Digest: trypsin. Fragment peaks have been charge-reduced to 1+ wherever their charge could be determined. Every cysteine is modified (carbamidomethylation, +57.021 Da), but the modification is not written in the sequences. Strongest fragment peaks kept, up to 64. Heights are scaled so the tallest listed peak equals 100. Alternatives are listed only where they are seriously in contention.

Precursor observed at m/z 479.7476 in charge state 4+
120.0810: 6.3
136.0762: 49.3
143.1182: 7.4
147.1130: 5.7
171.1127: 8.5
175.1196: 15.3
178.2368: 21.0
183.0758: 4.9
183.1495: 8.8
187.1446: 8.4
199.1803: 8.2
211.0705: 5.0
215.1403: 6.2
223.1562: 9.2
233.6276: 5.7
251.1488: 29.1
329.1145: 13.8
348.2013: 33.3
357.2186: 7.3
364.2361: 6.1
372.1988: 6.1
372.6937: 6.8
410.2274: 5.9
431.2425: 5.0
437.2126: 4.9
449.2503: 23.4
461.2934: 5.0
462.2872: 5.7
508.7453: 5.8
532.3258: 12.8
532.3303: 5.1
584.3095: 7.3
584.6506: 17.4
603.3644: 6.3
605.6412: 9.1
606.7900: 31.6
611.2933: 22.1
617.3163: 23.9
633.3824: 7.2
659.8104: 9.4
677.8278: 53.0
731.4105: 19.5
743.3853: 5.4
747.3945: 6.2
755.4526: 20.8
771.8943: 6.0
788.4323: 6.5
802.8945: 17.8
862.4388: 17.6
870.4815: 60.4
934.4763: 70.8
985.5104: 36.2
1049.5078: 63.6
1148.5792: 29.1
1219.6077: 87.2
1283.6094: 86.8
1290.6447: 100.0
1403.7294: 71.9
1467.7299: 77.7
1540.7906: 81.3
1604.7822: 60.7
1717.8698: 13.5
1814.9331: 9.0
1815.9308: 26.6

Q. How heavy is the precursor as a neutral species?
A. It comes to 1914.961 Da, via (m/z − 1.00728) × 4.

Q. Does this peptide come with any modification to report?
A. Yes (oxidation on M15).

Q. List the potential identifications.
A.
  TPLHLAAYDDRLEVM[Oxidation]R [very high]

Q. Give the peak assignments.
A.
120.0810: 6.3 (none)
136.0762: 49.3 (Imm-Y)
143.1182: 7.4 (none)
147.1130: 5.7 (none)
171.1127: 8.5 (a2)
175.1196: 15.3 (y1)
178.2368: 21.0 (none)
183.0758: 4.9 (none)
183.1495: 8.8 (none)
187.1446: 8.4 (none)
199.1803: 8.2 (none)
211.0705: 5.0 (none)
215.1403: 6.2 (none)
223.1562: 9.2 (int LH-CO)
233.6276: 5.7 (none)
251.1488: 29.1 (int LH)
329.1145: 13.8 (none)
348.2013: 33.3 (int PLH)
357.2186: 7.3 (none)
364.2361: 6.1 (int LHL)
372.1988: 6.1 (none)
372.6937: 6.8 (none)
410.2274: 5.9 (y6^2)
431.2425: 5.0 (b4-H2O)
437.2126: 4.9 (none)
449.2503: 23.4 (b4)
461.2934: 5.0 (none)
462.2872: 5.7 (none)
508.7453: 5.8 (none)
532.3258: 12.8 (int PLHLA)
532.3303: 5.1 (none)
584.3095: 7.3 (none)
584.6506: 17.4 (none)
603.3644: 6.3 (int PLHLAA)
605.6412: 9.1 (y15^3)
606.7900: 31.6 (y9^2)
611.2933: 22.1 (none)
617.3163: 23.9 (none)
633.3824: 7.2 (b6)
659.8104: 9.4 (none)
677.8278: 53.0 (y11^2)
731.4105: 19.5 (none)
743.3853: 5.4 (none)
747.3945: 6.2 (none)
755.4526: 20.8 (y6-CH4SO)
771.8943: 6.0 (none)
788.4323: 6.5 (none)
802.8945: 17.8 (y13^2)
862.4388: 17.6 (b15-H2O^2)
870.4815: 60.4 (y7-CH4SO)
934.4763: 70.8 (y7)
985.5104: 36.2 (y8-CH4SO)
1049.5078: 63.6 (y8)
1148.5792: 29.1 (y9-CH4SO)
1219.6077: 87.2 (y10-CH4SO)
1283.6094: 86.8 (y10)
1290.6447: 100.0 (y11-CH4SO)
1403.7294: 71.9 (y12-CH4SO)
1467.7299: 77.7 (y12)
1540.7906: 81.3 (y13-CH4SO)
1604.7822: 60.7 (y13)
1717.8698: 13.5 (y14)
1814.9331: 9.0 (y15)
1815.9308: 26.6 (none)